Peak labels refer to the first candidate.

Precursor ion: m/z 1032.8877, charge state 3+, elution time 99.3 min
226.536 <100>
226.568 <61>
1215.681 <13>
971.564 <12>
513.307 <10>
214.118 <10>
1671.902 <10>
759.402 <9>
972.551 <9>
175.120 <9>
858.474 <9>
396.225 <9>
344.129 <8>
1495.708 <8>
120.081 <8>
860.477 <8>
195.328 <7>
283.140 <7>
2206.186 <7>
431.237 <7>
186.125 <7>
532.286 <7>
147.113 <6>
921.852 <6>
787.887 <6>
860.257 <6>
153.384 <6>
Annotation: {"y1 +R": 175.120, "y3 +QQ": 431.237, "y4 +T": 532.286, "y6 +NL": 759.402, "y7 +V": 858.474, "y8 +L": 971.564, "y10 +ML": 1215.681, "y14": 1671.902, "b2 +NV": 214.118, "b5 +SLV": 513.307, "b3-H2O": 283.140, "b4-H2O": 396.225, "a2": 186.125, "internal PDM": 344.129}
Match: NVSLVPTSAITGEGVPDMIMLLVNLTQQR
Chance of being right: 90%
Monoisotopic mass: 3095.6359 Da
Precursor error: +1.7 ppm
Explained intensity: 35%
Bonds covered: 10 of 28
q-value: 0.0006
Observed mass: 3095.641 Da

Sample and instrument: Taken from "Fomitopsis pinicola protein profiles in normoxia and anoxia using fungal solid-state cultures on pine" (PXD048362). The sample comes from Fomitopsis pinicola. Proteins were subjected to digestion with trypsin. The measurements were made on Orbitrap Exploris 480.